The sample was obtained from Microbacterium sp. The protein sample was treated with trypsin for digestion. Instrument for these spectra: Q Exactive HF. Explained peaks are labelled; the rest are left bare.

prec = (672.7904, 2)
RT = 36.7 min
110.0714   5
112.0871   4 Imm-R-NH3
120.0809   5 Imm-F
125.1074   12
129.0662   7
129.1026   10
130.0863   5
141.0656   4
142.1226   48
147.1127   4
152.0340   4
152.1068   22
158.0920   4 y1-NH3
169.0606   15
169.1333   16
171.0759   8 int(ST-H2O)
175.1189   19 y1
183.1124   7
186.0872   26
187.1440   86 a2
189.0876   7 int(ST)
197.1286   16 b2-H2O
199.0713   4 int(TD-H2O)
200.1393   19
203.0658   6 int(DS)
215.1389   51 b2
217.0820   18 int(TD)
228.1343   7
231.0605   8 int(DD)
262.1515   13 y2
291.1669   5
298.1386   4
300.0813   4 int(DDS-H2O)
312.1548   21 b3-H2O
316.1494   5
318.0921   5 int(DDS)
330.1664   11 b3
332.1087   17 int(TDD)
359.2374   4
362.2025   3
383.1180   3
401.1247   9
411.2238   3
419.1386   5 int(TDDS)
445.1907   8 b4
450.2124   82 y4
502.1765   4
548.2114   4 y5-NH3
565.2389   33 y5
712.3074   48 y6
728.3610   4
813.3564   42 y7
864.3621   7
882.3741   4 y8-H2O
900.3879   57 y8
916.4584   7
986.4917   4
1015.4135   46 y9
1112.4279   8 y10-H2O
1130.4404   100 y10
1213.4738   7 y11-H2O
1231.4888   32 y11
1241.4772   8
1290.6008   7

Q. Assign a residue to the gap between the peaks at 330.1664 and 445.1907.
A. Taking the difference yields 115.0243, in agreement with aspartate (D), residue mass 115.0269.

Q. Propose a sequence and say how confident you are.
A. LTDDSTFDGMSR
Chance of being right: 0.99

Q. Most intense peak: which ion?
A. m/z 1130.4404 is due to y10, that is, the last 10 residues (DDSTFDGMSR), charge 1+.

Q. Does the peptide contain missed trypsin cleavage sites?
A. No, none.

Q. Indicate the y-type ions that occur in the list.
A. y1, y2, y4, y5, y6, y7, y8, y9, y10 and y11.